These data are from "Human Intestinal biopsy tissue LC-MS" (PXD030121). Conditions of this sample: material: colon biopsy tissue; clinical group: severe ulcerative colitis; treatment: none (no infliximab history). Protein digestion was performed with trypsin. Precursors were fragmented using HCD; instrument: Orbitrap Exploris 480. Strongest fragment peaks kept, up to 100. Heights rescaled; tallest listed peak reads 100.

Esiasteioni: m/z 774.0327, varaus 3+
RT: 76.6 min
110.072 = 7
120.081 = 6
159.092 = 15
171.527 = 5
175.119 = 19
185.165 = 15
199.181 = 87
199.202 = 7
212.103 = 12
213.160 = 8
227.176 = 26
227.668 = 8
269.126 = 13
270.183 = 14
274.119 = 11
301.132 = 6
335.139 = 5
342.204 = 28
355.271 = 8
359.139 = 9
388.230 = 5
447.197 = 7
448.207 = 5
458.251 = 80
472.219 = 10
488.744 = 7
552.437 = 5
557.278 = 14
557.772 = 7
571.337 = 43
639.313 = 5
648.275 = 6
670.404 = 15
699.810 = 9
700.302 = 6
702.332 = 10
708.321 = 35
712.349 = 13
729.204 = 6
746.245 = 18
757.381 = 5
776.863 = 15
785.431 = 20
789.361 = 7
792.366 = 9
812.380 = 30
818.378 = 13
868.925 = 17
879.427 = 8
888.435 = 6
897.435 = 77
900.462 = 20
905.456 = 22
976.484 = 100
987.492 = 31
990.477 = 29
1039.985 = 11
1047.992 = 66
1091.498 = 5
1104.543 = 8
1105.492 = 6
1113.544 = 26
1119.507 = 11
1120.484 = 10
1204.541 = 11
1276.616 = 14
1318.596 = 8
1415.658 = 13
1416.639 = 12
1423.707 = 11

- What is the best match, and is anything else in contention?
  IVGIGYNGMPNGC[Carbamidomethyl]SDDVLPWR (secure)

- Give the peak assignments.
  [(159.09, "immonium W"), (175.12, "y(1)"), (185.17, "a(2)"), (213.16, "b(2)"), (269.13, "internal PNG"), (270.18, "b(3)"), (458.25, "y(3)"), (571.34, "y(4)"), (670.40, "y(5)"), (699.81, "y(12)-NH3^2+"), (708.32, "y(12)^2+"), (757.38, "b(8)-NH3"), (785.43, "y(6)"), (888.44, "b(9)-NH3"), (900.46, "y(7)"), (905.46, "b(9)"), (987.49, "y(8)"), (1204.54, "y(10)"), (1318.60, "y(11)")]
Another precursor seems to contribute: LIDWGLAEFYHPAQEYNVR [z=3] - b(2) 227.18, b(3) 342.20, y(3) 388.23, y(7) 879.43, y(8) 976.48, y(9) 1113.54, y(10) 1276.62